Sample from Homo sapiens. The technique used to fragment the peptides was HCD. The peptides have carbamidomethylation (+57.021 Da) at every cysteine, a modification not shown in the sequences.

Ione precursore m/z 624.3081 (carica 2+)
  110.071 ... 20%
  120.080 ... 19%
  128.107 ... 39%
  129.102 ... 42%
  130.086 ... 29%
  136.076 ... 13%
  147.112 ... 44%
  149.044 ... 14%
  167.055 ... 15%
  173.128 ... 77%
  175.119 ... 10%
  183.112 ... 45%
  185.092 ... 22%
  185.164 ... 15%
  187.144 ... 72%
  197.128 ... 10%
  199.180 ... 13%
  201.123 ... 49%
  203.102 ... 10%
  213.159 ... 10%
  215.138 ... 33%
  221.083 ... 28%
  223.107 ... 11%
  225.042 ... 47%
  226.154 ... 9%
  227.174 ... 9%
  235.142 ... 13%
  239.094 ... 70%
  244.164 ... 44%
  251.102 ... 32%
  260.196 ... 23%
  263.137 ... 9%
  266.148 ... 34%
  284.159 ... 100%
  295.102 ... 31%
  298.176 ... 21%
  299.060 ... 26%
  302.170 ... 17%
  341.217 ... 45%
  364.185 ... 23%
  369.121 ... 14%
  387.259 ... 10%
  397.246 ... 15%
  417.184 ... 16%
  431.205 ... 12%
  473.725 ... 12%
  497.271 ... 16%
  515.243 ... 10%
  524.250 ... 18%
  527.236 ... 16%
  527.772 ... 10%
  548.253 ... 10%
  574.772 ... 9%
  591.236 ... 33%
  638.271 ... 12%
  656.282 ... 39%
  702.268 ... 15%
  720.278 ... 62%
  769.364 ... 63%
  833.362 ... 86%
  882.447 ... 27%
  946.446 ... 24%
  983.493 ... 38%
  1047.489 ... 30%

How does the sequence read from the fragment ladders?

The precursor appears at m/z 624.3081 with charge 2+; its neutral mass is 1246.602 Da.

y ions read from the C-terminal end; the starting point is water plus a proton (19.018):
y1 147.112: +128.094 = K
y3 431.205: +284.093 = perhaps H + M(+15.99) (order unknown)
y4 591.236: +160.031 = C(+57.02)
y5 720.278: +129.042 = E
y6 833.362: +113.084 = L/I
y7 946.446: +113.084 = L/I
y8 1047.489: +101.043 = T
From the final y ion to the whole peptide (MH+): 200.12 = perhaps L/I + S, or T + V (order unknown)

b ladder as read from the N-terminus, with a proton (1.007) as the base:
b2 201.123: +200.116 = perhaps L/I + S, or T + V (order unknown)
b3 302.170: +101.047 = T

These steps get as far as <200.116>TLLEC<284.093>K, leaving the gaps open. Any L could be I.

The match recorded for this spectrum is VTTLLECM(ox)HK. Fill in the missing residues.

Gap 200.116 -> VT (200.116)
Gap 284.093 -> M(ox)H (284.094)
Calculated mass 1246.605 Da; observed 1246.602 Da.

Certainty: near certain
Fragment ions: 147.112 = y(1), 431.205 = y(3), 591.236 = y(4), 720.278 = y(5), 833.362 = y(6), 417.184 = y(6)^2, 946.446 = y(7), 473.725 = y(7)^2, 1047.489 = y(8), 524.250 = y(8)^2, 574.772 = y(9)^2, 201.123 = b(2), 302.170 = b(3), 129.102 = y(1)-18, 130.086 = y(1)-17, 527.236 = y(4)-64, 656.282 = y(5)-64, 702.268 = y(5)-18, 769.364 = y(6)-64, 882.447 = y(7)-64, 983.493 = y(8)-64, 515.243 = y(8)-18^2, 183.112 = b(2)-18, 284.159 = b(3)-18, 397.246 = b(4)-18, 173.128 = a(2), 185.092 = int TT-18, 187.144 = int TL-28, 197.128 = int TL-18, 199.180 = int LL-28, 203.102 = int TT, 215.138 = int TL, 227.174 = int LL, 110.071 = immonium H